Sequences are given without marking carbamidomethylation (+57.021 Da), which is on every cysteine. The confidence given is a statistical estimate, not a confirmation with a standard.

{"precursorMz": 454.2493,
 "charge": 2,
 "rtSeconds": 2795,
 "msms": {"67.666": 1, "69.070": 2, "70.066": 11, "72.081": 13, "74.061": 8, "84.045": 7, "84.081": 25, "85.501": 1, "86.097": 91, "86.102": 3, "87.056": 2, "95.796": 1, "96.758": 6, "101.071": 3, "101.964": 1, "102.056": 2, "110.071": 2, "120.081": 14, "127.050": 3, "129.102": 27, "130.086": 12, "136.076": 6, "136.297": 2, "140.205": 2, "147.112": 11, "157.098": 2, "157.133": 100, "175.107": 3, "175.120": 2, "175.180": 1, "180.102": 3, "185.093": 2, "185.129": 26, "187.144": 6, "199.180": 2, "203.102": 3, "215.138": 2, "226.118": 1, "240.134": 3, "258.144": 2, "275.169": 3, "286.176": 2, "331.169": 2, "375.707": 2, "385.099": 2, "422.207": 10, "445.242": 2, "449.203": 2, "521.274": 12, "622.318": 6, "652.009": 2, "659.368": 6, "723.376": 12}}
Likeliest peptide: AITTVM(+15.99)QK, 99%
Modifications: oxidation on M6 | Formula: C38H70N10O13S | Calculated monoisotopic mass: 906.4845 Da | Mass error: -0.4 ppm | Intensity explained: 83% | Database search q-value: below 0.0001 | From protein: glutamate carboxypeptidase II (TRIADDRAFT_64334, B3SAI0) | Measured neutral mass: 906.484 Da
Identified fragments: [(147.112, "y_1 +K"), (275.169, "y_2 +Q"), (422.207, "y_3 +M(+15.99)"), (521.274, "y_4 +V"), (622.318, "y_5 +T"), (723.376, "y_6 +T"), (185.129, "b_2 +AI"), (286.176, "b_3 +T"), (129.102, "y_1-H2O"), (130.086, "y_1-NH3"), (258.144, "y_2-NH3"), (659.368, "y_6-CH4SO"), (157.133, "a_2"), (445.242, "prec-H2O++"), (175.107, "int TT-CO"), (185.093, "int TT-H2O"), (187.144, "int IT-CO"), (203.102, "int TT"), (215.138, "int IT"), (449.203, "int TTVM(+15.99)"), (72.081, "imm. V"), (74.061, "imm. T"), (84.045, "imm. Q-NH3"), (84.081, "imm. K-NH3"), (86.097, "imm. L/I"), (101.071, "imm. Q")]

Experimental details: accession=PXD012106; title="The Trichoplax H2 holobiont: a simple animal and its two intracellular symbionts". The sample was prepared from Trichoplax sp. H2. Conditions of this sample: material: whole animals. Protease: trypsin. The mass spectrometer used was Q Exactive, with HCD as the fragmentation method.